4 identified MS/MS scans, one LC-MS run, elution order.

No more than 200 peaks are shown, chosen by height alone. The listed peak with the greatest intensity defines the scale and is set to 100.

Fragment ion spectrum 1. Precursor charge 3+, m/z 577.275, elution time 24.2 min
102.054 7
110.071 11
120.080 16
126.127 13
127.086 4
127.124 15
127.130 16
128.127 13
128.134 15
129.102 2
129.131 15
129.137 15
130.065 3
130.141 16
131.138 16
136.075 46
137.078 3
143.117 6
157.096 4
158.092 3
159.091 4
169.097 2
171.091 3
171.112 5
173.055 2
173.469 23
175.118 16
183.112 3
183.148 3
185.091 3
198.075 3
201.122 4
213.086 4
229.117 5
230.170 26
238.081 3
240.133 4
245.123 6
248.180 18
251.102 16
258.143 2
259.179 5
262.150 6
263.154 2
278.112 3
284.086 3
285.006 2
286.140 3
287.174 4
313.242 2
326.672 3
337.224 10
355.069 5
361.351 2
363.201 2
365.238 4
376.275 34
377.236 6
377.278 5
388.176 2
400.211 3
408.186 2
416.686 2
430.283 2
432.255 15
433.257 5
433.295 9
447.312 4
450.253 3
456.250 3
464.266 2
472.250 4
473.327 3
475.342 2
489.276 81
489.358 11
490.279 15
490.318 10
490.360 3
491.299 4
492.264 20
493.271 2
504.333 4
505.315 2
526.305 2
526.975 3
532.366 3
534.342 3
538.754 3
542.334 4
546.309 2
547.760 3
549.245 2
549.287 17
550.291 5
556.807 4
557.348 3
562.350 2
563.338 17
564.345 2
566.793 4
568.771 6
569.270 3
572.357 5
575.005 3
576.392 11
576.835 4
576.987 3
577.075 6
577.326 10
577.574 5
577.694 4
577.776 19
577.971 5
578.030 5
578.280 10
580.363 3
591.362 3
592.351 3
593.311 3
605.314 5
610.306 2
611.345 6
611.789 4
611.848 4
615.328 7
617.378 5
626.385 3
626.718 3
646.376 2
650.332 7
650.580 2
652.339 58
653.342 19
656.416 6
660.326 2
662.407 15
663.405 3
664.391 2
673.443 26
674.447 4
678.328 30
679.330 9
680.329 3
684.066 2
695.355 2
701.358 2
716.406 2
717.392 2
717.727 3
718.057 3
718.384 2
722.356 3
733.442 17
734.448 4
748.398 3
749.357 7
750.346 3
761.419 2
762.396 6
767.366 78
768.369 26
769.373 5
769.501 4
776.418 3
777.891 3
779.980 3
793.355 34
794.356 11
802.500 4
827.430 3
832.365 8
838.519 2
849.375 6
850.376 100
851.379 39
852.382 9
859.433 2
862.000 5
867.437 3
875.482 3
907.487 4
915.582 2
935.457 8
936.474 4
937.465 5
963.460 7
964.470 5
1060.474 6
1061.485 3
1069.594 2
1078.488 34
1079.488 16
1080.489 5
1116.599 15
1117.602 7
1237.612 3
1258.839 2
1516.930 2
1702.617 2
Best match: [TMT6plex]-FDGEDGLDYGGLSR (0.90)
Elemental formula: C72[13C]4H113N18[15N]O27
Intensity explained: 60%
Annotated peaks: 102.054 -> immonium E, 120.080 -> immonium F, 126.127 -> reporter, 127.124 -> reporter, 127.130 -> reporter, 128.127 -> reporter, 128.134 -> reporter, 129.131 -> reporter, 129.137 -> reporter, 130.141 -> reporter, 131.138 -> reporter, 136.075 -> immonium Y, 137.078 -> immonium Y iso1, 143.117 -> int. GL-CO, 158.092 -> y1-NH3, 171.112 -> int. GL, 173.055 -> int. DG, 175.118 -> y1, 183.112 -> int. LS-H2O, 201.122 -> int. LS, 229.117 -> int. LD, 230.170 -> whole tag, 240.133 -> int. GLS-H2O, 245.123 -> y2-NH3, 258.143 -> int. GLS, 262.150 -> y2, 263.154 -> y2 iso1, 278.112 -> int. YGG, 286.140 -> int. DGL, 326.672 -> y6²⁺, 377.236 -> b1, 432.255 -> y4, 433.257 -> y4 iso1, 464.266 -> a2, 472.250 -> y5-NH3, 489.276 -> y5, 490.279 -> y5 iso1, 492.264 -> b2, 493.271 -> b2 iso1, 549.287 -> b3, 550.291 -> b3 iso1, 650.332 -> a4, 652.339 -> y6, 653.342 -> y6 iso1, 678.328 -> b4, 679.330 -> b4 iso1, 680.329 -> b4 iso2, 749.357 -> y7-H2O, 750.346 -> y7-NH3, 767.366 -> y7, 768.369 -> y7 iso1, 769.373 -> y7 iso2, 793.355 -> b5, 794.356 -> b5 iso1, 832.365 -> b6-H2O, 850.376 -> b6, 851.379 -> b6 iso1, 852.382 -> b6 iso2, 937.465 -> y9, 963.460 -> b7, 964.470 -> b7 iso1, 1060.474 -> b8-H2O, 1061.485 -> b8-H2O iso1, 1078.488 -> b8, 1079.488 -> b8 iso1, 1080.489 -> b8 iso2

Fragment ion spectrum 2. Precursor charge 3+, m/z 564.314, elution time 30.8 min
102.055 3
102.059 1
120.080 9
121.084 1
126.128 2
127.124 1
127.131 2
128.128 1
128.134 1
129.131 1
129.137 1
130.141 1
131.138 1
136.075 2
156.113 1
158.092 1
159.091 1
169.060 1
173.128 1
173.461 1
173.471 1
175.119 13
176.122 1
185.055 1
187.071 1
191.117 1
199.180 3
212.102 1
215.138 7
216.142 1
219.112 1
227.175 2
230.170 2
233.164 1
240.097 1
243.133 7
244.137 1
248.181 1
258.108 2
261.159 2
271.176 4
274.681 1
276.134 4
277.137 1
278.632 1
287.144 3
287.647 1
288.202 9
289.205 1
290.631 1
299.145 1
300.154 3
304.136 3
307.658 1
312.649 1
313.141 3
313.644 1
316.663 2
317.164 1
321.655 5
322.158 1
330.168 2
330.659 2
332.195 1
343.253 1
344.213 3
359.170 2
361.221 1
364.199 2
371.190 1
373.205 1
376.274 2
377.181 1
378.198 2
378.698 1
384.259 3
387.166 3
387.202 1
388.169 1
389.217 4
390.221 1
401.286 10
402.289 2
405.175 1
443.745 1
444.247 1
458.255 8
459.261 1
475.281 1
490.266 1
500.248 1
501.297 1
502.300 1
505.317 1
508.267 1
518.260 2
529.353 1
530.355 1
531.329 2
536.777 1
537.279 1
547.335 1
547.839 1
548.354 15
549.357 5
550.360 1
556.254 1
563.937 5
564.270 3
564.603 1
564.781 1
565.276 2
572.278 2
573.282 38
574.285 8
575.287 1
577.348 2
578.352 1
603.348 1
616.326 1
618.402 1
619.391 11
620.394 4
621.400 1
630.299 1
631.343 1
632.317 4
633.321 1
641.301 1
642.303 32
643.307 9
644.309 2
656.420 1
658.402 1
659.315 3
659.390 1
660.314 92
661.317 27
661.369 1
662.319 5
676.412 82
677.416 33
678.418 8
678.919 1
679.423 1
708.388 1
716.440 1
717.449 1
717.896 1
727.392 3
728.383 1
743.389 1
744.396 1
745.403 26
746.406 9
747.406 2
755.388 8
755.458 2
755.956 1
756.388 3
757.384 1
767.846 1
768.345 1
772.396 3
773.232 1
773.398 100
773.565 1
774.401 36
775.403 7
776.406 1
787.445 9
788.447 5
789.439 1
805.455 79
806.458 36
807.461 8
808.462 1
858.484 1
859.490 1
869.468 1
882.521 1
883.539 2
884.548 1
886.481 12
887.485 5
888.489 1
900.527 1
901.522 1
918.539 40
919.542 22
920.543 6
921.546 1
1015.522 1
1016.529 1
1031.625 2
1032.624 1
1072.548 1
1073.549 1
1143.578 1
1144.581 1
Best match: [TMT6plex]-NNDSIIEGAFLIR (0.99)
Elemental formula: C72[13C]4H124N19[15N]O23
Intensity explained: 89%
Annotated peaks: 102.055 -> immonium E, 120.080 -> immonium F, 121.084 -> immonium F iso1, 126.128 -> reporter, 127.124 -> reporter, 127.131 -> reporter, 128.128 -> reporter, 128.134 -> reporter, 129.131 -> reporter, 129.137 -> reporter, 130.141 -> reporter, 131.138 -> reporter, 158.092 -> y1-NH3, 169.060 -> int. EG-H2O, 175.119 -> y1, 176.122 -> y1 iso1, 187.071 -> int. EG, 191.117 -> int. AF-CO, 199.180 -> int. II-CO, 215.138 -> int. IE-CO, 216.142 -> int. IE-CO iso1, 219.112 -> int. AF, 227.175 -> int. II, 230.170 -> whole tag, 233.164 -> int. FL-CO, 240.097 -> int. EGA-H2O, 243.133 -> int. IE, 244.137 -> int. IE iso1, 258.108 -> int. EGA, 261.159 -> int. FL, 271.176 -> y2-NH3, 274.681 -> y4²⁺, 276.134 -> int. GAF, 277.137 -> int. GAF iso1, 288.202 -> y2, 289.205 -> y2 iso1, 300.154 -> int. IEG, 332.195 -> int. AFL, 344.213 -> b1, 371.190 -> int. IEGA, 384.259 -> y3-NH3, 389.217 -> int. GAFL, 390.221 -> int. GAFL iso1, 401.286 -> y3, 402.289 -> y3 iso1, 405.175 -> int. EGAF, 458.255 -> b2, 459.261 -> b2 iso1, 531.329 -> y4-NH3, 548.354 -> y4, 549.357 -> y4 iso1, 550.360 -> y4 iso2, 556.254 -> b3-NH3, 573.282 -> b3, 574.285 -> b3 iso1, 575.287 -> b3 iso2, 619.391 -> y5, 620.394 -> y5 iso1, 621.400 -> y5 iso2, 632.317 -> a4, 633.321 -> a4 iso1, 642.303 -> b4-H2O, 643.307 -> b4-H2O iso1, 644.309 -> b4-H2O iso2, 659.390 -> y6-NH3, 660.314 -> b4, 661.317 -> b4 iso1, 662.319 -> b4 iso2, 676.412 -> y6, 677.416 -> y6 iso1, 678.418 -> y6 iso2, 679.423 -> y6 iso3, 745.403 -> a5, 746.406 -> a5 iso1, 747.406 -> a5 iso2, 755.388 -> b5-H2O, 756.388 -> b5-H2O iso1, 773.398 -> b5, 774.401 -> b5 iso1, 775.403 -> b5 iso2, 776.406 -> b5 iso3, 787.445 -> y7-H2O, 788.447 -> y7-H2O iso1, 805.455 -> y7, 806.458 -> y7 iso1, 807.461 -> y7 iso2, 808.462 -> y7 iso3, 858.484 -> a6, 859.490 -> a6 iso1, 886.481 -> b6, 887.485 -> b6 iso1, 888.489 -> b6 iso2, 900.527 -> y8-H2O, 918.539 -> y8, 919.542 -> y8 iso1, 920.543 -> y8 iso2, 921.546 -> y8 iso3, 1015.522 -> b7, 1016.529 -> b7 iso1, 1031.625 -> y9, 1032.624 -> y9 iso1, 1072.548 -> b8, 1073.549 -> b8 iso1, 1143.578 -> b9, 1144.581 -> b9 iso1

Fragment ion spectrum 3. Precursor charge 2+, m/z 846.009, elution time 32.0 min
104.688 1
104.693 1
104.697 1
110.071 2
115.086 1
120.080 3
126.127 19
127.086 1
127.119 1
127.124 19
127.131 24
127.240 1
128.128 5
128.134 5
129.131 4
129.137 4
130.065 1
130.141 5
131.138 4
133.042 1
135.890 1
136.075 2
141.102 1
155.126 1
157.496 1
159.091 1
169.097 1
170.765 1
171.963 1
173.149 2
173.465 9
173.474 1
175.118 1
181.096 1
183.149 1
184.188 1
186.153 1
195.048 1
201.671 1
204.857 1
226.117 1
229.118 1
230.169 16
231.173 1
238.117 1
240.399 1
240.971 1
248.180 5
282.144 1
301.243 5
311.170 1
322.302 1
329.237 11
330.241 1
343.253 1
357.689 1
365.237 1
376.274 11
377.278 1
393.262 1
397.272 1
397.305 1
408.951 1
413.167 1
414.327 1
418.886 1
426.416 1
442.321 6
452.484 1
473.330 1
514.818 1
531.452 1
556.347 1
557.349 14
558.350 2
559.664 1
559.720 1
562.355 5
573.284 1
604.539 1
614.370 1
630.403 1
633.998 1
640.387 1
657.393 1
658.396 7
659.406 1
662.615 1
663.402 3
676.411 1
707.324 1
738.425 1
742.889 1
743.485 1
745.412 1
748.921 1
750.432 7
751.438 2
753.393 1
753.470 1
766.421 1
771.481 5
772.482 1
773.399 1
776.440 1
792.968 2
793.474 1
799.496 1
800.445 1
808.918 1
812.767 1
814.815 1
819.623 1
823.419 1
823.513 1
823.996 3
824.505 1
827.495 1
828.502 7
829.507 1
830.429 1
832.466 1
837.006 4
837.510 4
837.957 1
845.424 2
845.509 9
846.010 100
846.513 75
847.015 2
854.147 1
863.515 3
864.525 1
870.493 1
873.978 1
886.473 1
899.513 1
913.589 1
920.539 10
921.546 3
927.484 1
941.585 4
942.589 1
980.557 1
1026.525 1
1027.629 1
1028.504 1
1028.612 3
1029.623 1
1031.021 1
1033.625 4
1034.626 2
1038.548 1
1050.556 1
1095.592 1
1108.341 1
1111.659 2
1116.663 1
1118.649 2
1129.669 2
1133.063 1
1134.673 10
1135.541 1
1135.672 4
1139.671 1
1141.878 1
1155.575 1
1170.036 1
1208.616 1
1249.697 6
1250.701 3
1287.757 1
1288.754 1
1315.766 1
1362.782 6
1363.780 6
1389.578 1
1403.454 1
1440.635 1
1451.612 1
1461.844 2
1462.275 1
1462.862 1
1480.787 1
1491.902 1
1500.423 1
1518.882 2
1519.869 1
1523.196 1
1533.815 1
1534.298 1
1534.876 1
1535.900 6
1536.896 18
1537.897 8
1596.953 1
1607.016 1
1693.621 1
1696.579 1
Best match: [TMT6plex]-VIDTLGLSTWK[TMT6plex] (0.99)
Elemental formula: C73[13C]8H133N15[15N]2O21
Intensity explained: 74%
Annotated peaks: 126.127 -> reporter, 127.119 -> reporter, 127.124 -> reporter, 127.131 -> reporter, 128.128 -> reporter, 128.134 -> reporter, 129.131 -> reporter, 129.137 -> reporter, 130.141 -> reporter, 131.138 -> reporter, 159.091 -> immonium W, 229.118 -> int. ID, 230.169 -> whole tag, 231.173 -> whole tag iso1, 301.243 -> a1, 329.237 -> b1, 330.241 -> b1 iso1, 376.274 -> y1, 377.278 -> y1 iso1, 414.327 -> a2, 442.321 -> b2, 557.349 -> b3, 558.350 -> b3 iso1, 562.355 -> y2, 630.403 -> a4, 640.387 -> b4-H2O, 658.396 -> b4, 663.402 -> y3, 743.485 -> a5, 750.432 -> y4, 751.438 -> y4 iso1, 753.470 -> b5-H2O, 771.481 -> b5, 772.482 -> b5 iso1, 828.502 -> b6, 829.507 -> b6 iso1, 837.006 -> precursor-H2O²⁺, 837.510 -> precursor-H2O²⁺ iso1, 846.010 -> precursor²⁺, 846.513 -> precursor²⁺ iso1, 847.015 -> precursor²⁺ iso2, 863.515 -> y5, 864.525 -> y5 iso1, 913.589 -> a7, 920.539 -> y6, 921.546 -> y6 iso1, 941.585 -> b7, 942.589 -> b7 iso1, 1028.612 -> b8, 1029.623 -> b8 iso1, 1033.625 -> y7, 1034.626 -> y7 iso1, 1111.659 -> b9-H2O, 1116.663 -> y8-H2O, 1129.669 -> b9, 1134.673 -> y8, 1135.672 -> y8 iso1, 1249.697 -> y9, 1250.701 -> y9 iso1, 1362.782 -> y10, 1363.780 -> y10 iso1

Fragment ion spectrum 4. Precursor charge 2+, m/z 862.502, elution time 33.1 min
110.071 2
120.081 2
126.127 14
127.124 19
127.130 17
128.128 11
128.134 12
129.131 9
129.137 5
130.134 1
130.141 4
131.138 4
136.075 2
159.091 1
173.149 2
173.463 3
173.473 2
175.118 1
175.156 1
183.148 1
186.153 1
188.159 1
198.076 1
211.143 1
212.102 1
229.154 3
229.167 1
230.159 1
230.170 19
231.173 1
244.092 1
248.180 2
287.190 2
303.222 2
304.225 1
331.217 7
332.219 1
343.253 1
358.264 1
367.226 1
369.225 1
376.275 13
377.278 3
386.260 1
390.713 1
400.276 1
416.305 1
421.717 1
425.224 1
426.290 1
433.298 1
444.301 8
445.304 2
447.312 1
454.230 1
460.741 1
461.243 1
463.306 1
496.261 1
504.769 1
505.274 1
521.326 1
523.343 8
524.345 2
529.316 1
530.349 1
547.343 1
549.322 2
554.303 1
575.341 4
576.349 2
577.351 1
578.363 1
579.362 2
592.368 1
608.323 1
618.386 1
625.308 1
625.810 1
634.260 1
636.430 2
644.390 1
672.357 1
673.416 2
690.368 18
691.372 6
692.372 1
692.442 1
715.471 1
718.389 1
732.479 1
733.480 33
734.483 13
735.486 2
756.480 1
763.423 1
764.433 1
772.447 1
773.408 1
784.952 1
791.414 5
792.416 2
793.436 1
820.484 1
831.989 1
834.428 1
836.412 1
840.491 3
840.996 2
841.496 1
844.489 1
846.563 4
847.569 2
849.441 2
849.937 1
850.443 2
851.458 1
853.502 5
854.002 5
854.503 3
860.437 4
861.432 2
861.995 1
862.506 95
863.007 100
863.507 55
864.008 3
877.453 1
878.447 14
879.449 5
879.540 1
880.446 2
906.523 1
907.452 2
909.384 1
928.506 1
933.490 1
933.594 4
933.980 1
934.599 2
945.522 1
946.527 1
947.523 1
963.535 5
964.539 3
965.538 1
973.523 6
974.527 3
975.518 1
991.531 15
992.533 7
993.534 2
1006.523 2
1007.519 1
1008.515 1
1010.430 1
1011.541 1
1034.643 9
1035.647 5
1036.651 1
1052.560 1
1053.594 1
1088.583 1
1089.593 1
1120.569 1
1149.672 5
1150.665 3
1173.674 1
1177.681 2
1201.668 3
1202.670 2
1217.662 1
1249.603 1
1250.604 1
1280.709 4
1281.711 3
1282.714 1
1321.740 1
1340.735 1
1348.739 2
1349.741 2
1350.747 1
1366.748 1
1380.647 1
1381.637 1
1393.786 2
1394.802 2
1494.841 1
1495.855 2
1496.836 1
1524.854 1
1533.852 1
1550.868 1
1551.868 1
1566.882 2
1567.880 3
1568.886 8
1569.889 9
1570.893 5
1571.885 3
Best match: [TMT6plex]-TLMDTSLPLFK[TMT6plex] (0.99)
Elemental formula: C74[13C]8H136N14[15N]2O21S
Intensity explained: 82%
Annotated peaks: 120.081 -> immonium F, 126.127 -> reporter, 127.124 -> reporter, 127.130 -> reporter, 128.128 -> reporter, 128.134 -> reporter, 129.131 -> reporter, 129.137 -> reporter, 130.134 -> reporter, 130.141 -> reporter, 131.138 -> reporter, 183.148 -> int. LP-CO, 211.143 -> int. LP, 230.170 -> whole tag, 231.173 -> whole tag iso1, 303.222 -> a1, 304.225 -> a1 iso1, 331.217 -> b1, 332.219 -> b1 iso1, 358.264 -> y1-H2O, 376.275 -> y1, 377.278 -> y1 iso1, 416.305 -> a2, 426.290 -> b2-H2O, 444.301 -> b2, 445.304 -> b2 iso1, 523.343 -> y2, 524.345 -> y2 iso1, 547.343 -> a3, 575.341 -> b3, 576.349 -> b3 iso1, 577.351 -> b3 iso2, 636.430 -> y3, 672.357 -> b4-H2O, 690.368 -> b4, 691.372 -> b4 iso1, 692.372 -> b4 iso2, 715.471 -> y4-H2O, 733.480 -> y4, 734.483 -> y4 iso1, 735.486 -> y4 iso2, 763.423 -> a5, 764.433 -> a5 iso1, 773.408 -> b5-H2O, 791.414 -> b5, 792.416 -> b5 iso1, 846.563 -> y5, 847.569 -> y5 iso1, 853.502 -> precursor-H2O²⁺, 854.002 -> precursor-H2O²⁺ iso1, 854.503 -> precursor-H2O²⁺ iso2, 860.437 -> b6-H2O, 862.506 -> precursor²⁺, 863.007 -> precursor²⁺ iso1, 863.507 -> precursor²⁺ iso2, 864.008 -> precursor²⁺ iso3, 878.447 -> b6, 879.449 -> b6 iso1, 880.446 -> b6 iso2, 933.594 -> y6, 934.599 -> y6 iso1, 963.535 -> a7, 964.539 -> a7 iso1, 965.538 -> a7 iso2, 973.523 -> b7-H2O, 974.527 -> b7-H2O iso1, 991.531 -> b7, 992.533 -> b7 iso1, 993.534 -> b7 iso2, 1034.643 -> y7, 1035.647 -> y7 iso1, 1036.651 -> y7 iso2, 1088.583 -> b8, 1089.593 -> b8 iso1, 1149.672 -> y8, 1150.665 -> y8 iso1, 1173.674 -> a9, 1201.668 -> b9, 1202.670 -> b9 iso1, 1280.709 -> y9, 1281.711 -> y9 iso1, 1282.714 -> y9 iso2, 1348.739 -> b10, 1349.741 -> b10 iso1, 1350.747 -> b10 iso2, 1393.786 -> y10

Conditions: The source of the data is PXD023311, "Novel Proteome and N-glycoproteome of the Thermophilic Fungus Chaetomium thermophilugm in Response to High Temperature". This sample is of Thermochaetoides thermophila origin. Experimental condition: strain: CGMCC 3.17990; material: mycelium; medium: CCM medium; time: 3 days growth; temperature: 30, 50 and 55 °C mixed in one TMT set; fraction: 3. Digest: trypsin. The instrument was Q Exactive Plus, and the fragmentation method was HCD.